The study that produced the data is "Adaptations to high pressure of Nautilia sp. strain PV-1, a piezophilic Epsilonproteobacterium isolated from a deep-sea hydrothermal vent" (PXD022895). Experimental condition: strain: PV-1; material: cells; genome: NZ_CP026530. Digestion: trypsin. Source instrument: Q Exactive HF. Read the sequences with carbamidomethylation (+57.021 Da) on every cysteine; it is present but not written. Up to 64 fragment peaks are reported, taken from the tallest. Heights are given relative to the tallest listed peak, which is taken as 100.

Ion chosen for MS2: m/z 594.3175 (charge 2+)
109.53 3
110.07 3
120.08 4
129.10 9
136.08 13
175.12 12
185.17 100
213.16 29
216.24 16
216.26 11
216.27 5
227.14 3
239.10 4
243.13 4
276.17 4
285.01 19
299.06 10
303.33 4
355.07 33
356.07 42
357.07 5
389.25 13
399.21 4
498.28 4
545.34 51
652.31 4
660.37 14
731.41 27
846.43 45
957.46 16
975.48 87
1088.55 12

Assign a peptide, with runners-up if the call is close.
VIEDADGVITR, 0.99

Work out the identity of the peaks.
185.17 [a2]; 975.48 [y9]; 545.34 [y5]; 846.43 [y8]; 213.16 [b2]; 731.41 [y7]; 957.46 [y9-H2O]; 660.37 [y6]; 389.25 [y3]; 1088.55 [y10]; 175.12 [y1]; 243.13 [int IE]; 276.17 [y2]

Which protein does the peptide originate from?
D-3-phosphoglycerate dehydrogenase (serA, B9L9K8, Nautilia profundicola), residues 39 to 49.